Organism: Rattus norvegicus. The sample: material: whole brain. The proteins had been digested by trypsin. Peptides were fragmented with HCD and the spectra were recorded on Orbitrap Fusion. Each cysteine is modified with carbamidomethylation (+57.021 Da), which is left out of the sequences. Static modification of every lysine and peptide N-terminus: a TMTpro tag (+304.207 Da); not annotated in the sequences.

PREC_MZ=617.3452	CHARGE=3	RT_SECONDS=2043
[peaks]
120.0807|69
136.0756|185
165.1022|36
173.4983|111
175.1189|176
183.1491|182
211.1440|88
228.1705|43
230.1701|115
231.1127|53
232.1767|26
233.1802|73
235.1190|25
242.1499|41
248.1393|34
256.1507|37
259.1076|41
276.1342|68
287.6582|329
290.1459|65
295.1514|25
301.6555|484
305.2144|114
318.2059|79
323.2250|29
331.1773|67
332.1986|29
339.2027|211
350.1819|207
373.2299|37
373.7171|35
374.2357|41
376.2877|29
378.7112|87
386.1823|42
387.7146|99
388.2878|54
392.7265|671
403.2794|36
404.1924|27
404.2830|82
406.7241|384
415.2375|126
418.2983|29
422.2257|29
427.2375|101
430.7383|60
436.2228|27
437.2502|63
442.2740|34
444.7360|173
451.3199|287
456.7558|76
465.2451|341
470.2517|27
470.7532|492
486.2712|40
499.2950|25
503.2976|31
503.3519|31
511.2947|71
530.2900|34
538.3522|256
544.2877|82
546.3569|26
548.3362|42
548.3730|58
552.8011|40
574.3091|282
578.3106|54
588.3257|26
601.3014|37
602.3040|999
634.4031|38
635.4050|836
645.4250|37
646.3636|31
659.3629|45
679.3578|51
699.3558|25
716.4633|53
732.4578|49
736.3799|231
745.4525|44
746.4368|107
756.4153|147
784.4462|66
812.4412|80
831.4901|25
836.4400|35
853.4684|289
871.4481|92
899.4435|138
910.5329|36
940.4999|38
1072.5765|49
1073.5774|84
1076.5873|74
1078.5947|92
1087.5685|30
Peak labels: 451.3199: y1+ +K, 538.3522: y2+ +S, 635.4050: y3+ +P, 318.2059: y3++, 910.5329: y5+ +FQ, 465.2451: b1+ +C, 602.3040: b2+ +H, 301.6555: b2++, 699.3558: b3+ +P, 350.1819: b3++, 812.4412: b4+ +L, 406.7241: b4++, 940.4999: b5+ +Q, 470.7532: b5++, 1087.5685: b6+ +F, 544.2877: b6++, 745.4525: y4-H2O+, 746.4368: y4-NH3+, 373.2299: y4-H2O++, 437.2502: a1+, 574.3091: a2+, 784.4462: a4+, 183.1491: PL-CO internal, 211.1440: PL internal, 235.1190: HP internal, 242.1499: LQ internal, 248.1393: QF-CO internal, 276.1342: QF internal, 339.2027: PLQ internal, 404.1924: QFQ internal, 486.2712: PLQF internal, 120.0807: imm(F), 305.2144: tag ion
Rank 1: CHPLQFQPSK (99%)
PTMs: only the fixed ones
Calculated monoisotopic mass: 1849.0166 Da
Mass error: -1.5 ppm
Explained intensity: 54%
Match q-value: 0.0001
Species: Rattus norvegicus
Residues whose order the peaks leave open: none
Probable second peptide in the scan: SGETGYVPPAYLHR (3+, m/z 617.66): 175.1189: y1+, 578.3106: b3+, 588.3257: y4+, 659.3629: y5+, 679.3578: b4+, 736.3799: b5+, 756.4153: y6+, 853.4684: y7+, 899.4435: b6+